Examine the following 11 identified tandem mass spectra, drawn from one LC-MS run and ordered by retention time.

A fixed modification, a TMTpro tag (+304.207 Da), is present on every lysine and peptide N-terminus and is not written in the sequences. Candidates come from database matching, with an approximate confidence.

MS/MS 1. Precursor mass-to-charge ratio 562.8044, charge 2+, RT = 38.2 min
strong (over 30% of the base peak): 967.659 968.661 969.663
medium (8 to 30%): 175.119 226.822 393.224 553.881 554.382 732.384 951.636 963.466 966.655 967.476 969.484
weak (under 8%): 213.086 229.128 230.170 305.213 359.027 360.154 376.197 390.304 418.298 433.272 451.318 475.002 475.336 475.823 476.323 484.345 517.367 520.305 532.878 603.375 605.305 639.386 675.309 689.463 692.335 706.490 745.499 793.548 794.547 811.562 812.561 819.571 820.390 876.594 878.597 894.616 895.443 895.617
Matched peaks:
- y1, 175.12
- y3, 393.22
- y5, 605.31
- y6, 692.34
- b1, 433.27
- b2, 520.31
- b4, 732.38
- y2-NH3, 229.13
- y3-NH3, 376.20
- y6-NH3, 675.31
- intact tag, 305.21
Peptide: QSPDFAR 0.90
PTMs: only the fixed ones | Protein match: Aldehyde dehydrogenase (aldH, Q6MKW1) | Neutral mass: 1123.594 Da

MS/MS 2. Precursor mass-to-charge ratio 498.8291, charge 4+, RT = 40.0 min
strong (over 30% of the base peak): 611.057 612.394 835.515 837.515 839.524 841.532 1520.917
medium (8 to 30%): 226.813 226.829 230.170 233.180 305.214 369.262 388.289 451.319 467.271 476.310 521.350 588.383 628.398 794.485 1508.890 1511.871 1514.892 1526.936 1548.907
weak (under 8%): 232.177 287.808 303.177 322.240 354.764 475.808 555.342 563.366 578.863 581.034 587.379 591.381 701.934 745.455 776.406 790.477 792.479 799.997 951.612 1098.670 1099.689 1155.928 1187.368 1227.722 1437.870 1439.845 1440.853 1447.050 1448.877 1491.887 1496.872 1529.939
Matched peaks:
- y1, 451.32
- y4^2+, 521.35
- y5^2+, 578.86
- y6^2+, 628.40
- b1^2+, 369.26
- b3, 951.61
- b3^2+, 476.31
- b5^2+, 555.34
- intact tag, 305.21
Peptide: KVDSAKK 0.90
PTMs: only the fixed ones | Protein match: Large ribosomal subunit protein uL1 (rplA, Q6MJ04) | Neutral mass: 1991.287 Da

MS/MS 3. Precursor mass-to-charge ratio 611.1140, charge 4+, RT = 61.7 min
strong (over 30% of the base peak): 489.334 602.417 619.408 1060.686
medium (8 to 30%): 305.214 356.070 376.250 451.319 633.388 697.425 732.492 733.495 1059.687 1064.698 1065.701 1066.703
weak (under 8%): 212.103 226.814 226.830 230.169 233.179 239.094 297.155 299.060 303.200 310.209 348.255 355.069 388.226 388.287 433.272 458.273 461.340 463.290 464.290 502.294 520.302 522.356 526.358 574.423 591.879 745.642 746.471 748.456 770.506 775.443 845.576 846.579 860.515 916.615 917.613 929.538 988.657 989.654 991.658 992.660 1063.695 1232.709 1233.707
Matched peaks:
- y1, 451.32
- y2, 522.36
- y3, 619.41
- y3^2+, 310.21
- y4^2+, 526.36
- y5^2+, 591.88
- y7^2+, 697.43
- b1, 433.27
- b2, 520.30
- b3, 633.39
- b4, 746.47
- b5, 860.52
- b2-H2O, 502.29
- b6-H2O, 929.54
- PNMK internal, 775.44
- intact tag, 305.21
Peptide: QSLLNSTPNMKPAK 0.99
PTMs: only the fixed ones | Protein match: Cell wall-binding protein associated metalloendopeptidase (Bd0398, Q6MQR2) | Neutral mass: 2440.427 Da

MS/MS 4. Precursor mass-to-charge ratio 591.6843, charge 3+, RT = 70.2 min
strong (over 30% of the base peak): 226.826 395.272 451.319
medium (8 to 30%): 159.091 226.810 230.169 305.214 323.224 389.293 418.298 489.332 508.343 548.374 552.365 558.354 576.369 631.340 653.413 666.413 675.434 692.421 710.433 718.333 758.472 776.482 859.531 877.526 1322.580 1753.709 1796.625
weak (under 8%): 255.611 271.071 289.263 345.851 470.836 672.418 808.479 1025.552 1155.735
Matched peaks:
- y1, 451.32
- y2, 552.37
- y3, 653.41
- y4, 710.43
- b1, 418.30
- b2, 489.33
- b3, 576.37
- b4, 675.43
- b5, 776.48
- b6, 877.53
- y4-H2O, 692.42
- b3-H2O, 558.35
- b5-H2O, 758.47
- b6-H2O, 859.53
- a3, 548.37
- W immonium, 159.09
- intact tag, 305.21
Peptide: IASVTTWGTTK 0.99
PTMs: only the fixed ones | Neutral mass: 1772.031 Da

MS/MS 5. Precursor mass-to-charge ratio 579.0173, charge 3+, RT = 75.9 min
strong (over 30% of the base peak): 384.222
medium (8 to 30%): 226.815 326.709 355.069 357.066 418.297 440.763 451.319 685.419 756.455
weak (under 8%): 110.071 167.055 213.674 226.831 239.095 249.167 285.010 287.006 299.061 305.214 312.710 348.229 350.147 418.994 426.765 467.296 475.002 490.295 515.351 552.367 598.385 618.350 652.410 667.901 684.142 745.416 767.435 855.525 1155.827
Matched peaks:
- y1, 451.32
- y2, 598.39
- y3, 685.42
- y4, 756.46
- y5, 855.53
- b1, 418.30
- b2, 515.35
- b3, 652.41
- b3^2+, 326.71
- b4, 767.44
- b4^2+, 384.22
- b5^2+, 440.76
- b6^2+, 490.30
- PHD internal, 350.15
- H immonium, 110.07
- intact tag, 305.21
Peptide: LPHDLVASFK 0.99
PTMs: only the fixed ones | Protein match: GTPase HflX (hflX, Q6MIB6) | Neutral mass: 1734.030 Da

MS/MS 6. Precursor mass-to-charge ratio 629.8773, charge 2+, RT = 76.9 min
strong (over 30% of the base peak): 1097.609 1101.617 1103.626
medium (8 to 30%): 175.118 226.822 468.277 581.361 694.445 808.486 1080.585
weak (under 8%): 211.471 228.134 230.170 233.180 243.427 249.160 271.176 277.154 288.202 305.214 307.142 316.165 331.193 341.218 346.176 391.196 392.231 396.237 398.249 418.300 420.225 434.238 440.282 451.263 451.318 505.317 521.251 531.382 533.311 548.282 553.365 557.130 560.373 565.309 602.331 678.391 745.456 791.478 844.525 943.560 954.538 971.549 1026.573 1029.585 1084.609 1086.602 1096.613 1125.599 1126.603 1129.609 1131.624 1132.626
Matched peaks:
- y1, 175.12
- y2, 288.20
- y3, 451.26
- y4, 565.31
- y5, 678.39
- y6, 791.48
- y6^2+, 396.24
- b1, 468.28
- b2, 581.36
- b3, 694.45
- b4, 808.49
- b5, 971.55
- y2-NH3, 271.18
- y3-NH3, 434.24
- y4-NH3, 548.28
- a1, 440.28
- a2, 553.37
- a5, 943.56
- IIN internal, 341.22
- INY internal, 391.20
- intact tag, 305.21
Peptide: YIINYLR 0.99
PTMs: only the fixed ones | Protein match: Yip1 domain-containing protein (Bd1554, Q6MMR9) | Neutral mass: 1257.740 Da

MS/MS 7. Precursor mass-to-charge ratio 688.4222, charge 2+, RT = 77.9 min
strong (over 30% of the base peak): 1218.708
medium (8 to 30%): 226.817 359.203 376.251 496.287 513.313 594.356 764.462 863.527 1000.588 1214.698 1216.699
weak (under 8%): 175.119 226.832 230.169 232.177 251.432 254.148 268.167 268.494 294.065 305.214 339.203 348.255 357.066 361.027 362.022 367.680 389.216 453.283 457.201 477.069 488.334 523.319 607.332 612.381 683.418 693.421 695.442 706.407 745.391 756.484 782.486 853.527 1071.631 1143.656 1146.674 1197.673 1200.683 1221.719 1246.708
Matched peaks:
- y1, 175.12
- y5, 513.31
- y6, 612.38
- y7, 683.42
- y8, 782.49
- y9, 853.53
- y10, 1000.59
- b1, 376.25
- b2, 523.32
- b3, 594.36
- b4, 693.42
- b5, 764.46
- b6, 863.53
- y5-NH3, 496.29
- a1, 348.26
- VPG internal, 254.15
- AVP internal, 268.17
- PGLA internal, 339.20
- FAVA internal, 389.22
- intact tag, 305.21
Peptide: AFAVAVPGLAR 0.99
PTMs: only the fixed ones | Protein match: Bdellovibrio beta-sandwich domain-containing protein (Bd1859, Q6MLZ4) | Neutral mass: 1374.830 Da

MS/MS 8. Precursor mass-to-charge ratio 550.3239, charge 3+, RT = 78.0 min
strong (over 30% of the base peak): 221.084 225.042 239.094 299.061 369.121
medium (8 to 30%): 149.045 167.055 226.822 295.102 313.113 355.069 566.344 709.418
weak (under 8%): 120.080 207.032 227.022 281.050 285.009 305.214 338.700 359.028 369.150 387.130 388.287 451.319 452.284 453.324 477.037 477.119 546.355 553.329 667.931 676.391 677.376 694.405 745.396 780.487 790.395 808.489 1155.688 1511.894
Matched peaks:
- y1, 451.32
- y2, 566.34
- y3, 694.41
- b1, 452.28
- b2, 553.33
- b4, 709.42
- b5, 808.49
- y3-H2O, 676.39
- y3-NH3, 677.38
- y3-H2O^2+, 338.70
- a5, 780.49
- F immonium, 120.08
- intact tag, 305.21
Peptide: FTVGVFQDK 0.90
PTMs: only the fixed ones | Protein match: Adenylate cyclase, putative (cyaB, Q6MRJ8) | Neutral mass: 1647.950 Da

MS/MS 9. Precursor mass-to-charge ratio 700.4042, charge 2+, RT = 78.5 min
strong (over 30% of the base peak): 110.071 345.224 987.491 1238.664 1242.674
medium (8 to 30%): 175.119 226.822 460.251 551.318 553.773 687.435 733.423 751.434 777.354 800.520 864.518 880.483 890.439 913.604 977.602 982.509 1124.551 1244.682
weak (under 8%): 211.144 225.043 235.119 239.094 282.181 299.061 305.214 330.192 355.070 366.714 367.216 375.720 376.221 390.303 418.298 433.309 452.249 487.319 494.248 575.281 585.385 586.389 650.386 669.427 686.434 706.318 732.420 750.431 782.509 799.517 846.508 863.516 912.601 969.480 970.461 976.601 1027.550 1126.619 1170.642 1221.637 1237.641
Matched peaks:
- y1, 175.12
- y9, 982.51
- b1, 418.30
- b6, 880.48
- b7, 1027.55
- b8, 1126.62
- b2-H2O, 487.32
- a1, 390.30
- intact tag, 305.21
Peptide: ISGFGNFVVR 0.90
PTMs: only the fixed ones | Protein match: Integration host factor subunit alpha (ihfA, Q6MMJ0) | Neutral mass: 1398.794 Da
Likely also present: M[+15.9949]VVTLIHPIAMDDGLR [z=3] - y3 345.22, y4 460.25, b2 551.32, y5 575.28, b3 650.39, y6 706.32, b4 751.43, y7 777.35, b5 864.52, y8 890.44, b6 977.60, y9 987.49, y10 1124.55, y11 1237.64

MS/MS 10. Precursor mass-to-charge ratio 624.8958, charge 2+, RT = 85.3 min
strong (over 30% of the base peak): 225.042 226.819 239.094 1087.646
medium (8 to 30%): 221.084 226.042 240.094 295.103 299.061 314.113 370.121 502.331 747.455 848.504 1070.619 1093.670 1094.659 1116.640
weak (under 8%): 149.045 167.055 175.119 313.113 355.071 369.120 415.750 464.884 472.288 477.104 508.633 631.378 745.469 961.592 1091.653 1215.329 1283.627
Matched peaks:
- y1, 175.12
- y4, 502.33
- y5, 631.38
- b4, 747.46
- b5, 848.50
- b6, 961.59
Peptide: SLLETLIR 0.90
PTMs: only the fixed ones | Protein match: RNA-binding protein KhpA (khpA, Q6MKV1) | Neutral mass: 1247.777 Da

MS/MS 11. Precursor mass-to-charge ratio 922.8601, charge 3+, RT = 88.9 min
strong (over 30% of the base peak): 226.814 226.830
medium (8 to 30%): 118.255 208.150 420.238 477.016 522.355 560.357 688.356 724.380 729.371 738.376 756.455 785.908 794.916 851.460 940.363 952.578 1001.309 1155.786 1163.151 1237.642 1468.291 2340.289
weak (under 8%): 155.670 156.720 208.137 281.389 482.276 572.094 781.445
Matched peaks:
- y2, 522.36
- y4, 756.46
- y6, 952.58
- b1, 420.24
- b4, 781.45
- b8, 1237.64
- b10^2+, 738.38
- b11^2+, 794.92
- b12^2+, 851.46
- b10-H2O^2+, 729.37
- b11-H2O^2+, 785.91
Peptide: DLTFNDQVHTLLLPVSFAK 0.99
PTMs: only the fixed ones | Protein match: Pyroglutamyl-peptidase I (pcp, Q6MPH5) | Neutral mass: 2765.558 Da

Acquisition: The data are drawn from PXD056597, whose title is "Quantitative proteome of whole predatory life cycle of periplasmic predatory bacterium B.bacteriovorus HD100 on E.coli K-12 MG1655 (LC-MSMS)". Sample origin: Bdellovibrio bacteriovorus HD100. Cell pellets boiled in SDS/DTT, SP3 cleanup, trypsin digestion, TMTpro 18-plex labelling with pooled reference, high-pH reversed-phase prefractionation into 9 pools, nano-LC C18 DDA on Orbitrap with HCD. The sample: strain: HD100 and K-12 MG1655; material: cell pellet; genotype: wild type; medium: Ca/HEPES buffer. Proteolytic enzyme: trypsin. Tandem mass spectra were obtained on Orbitrap Fusion Lumos.